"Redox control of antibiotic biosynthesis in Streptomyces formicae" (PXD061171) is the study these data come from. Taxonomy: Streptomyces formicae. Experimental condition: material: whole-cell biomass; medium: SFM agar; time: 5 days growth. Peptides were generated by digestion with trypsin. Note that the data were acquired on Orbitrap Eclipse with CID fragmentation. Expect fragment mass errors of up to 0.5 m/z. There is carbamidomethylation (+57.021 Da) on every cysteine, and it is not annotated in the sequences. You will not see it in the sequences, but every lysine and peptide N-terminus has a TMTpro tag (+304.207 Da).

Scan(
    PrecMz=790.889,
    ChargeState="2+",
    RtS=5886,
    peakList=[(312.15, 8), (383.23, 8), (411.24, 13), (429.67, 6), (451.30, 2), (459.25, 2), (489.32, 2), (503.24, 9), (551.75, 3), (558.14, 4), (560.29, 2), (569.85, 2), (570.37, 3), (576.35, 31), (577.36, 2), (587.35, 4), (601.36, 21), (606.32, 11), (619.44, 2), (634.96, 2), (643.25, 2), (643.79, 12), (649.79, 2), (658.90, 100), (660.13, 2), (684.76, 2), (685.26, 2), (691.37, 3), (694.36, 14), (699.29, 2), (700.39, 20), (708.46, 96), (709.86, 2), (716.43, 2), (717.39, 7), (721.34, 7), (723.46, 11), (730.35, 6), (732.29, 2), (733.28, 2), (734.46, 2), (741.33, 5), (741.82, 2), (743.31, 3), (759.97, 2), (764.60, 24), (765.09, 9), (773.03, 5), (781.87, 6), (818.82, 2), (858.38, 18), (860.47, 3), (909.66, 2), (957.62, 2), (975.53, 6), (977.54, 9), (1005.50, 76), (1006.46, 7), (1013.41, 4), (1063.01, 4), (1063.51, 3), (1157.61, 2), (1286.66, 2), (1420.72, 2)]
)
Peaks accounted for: 576.35 (y(5)), 723.46 (y(6) +F), 860.47 (y(7) +H), 975.53 (y(8) +D), 606.32 (b(2) +WD), 721.34 (b(3) +D), 858.38 (b(4) +H), 1005.50 (b(5) +F), 503.24 (b(5)++), 551.75 (b(6)++ +P), 601.36 (b(7)++ +V), 658.90 (b(8)++ +D), 708.46 (b(9)++ +V), 977.54 (a(5)), 781.87 (parent-H2O++), 577.36 (y(5) iso1), 1006.46 (b(5) iso1)
Peptide: WDDHFPVDVF
Probability correct: 99%
Competing matches: nothing close
Modified residues: only the fixed ones
Calculated monoisotopic mass: 1579.7632 Da
Matched intensity: 66%
Bond coverage: 8 of 9
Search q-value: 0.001
Organism: Streptomyces formicae
Observed mass: 1579.763 Da
Peptide ends: one end was not made by the enzyme
Stretches of unproven order: W1-D2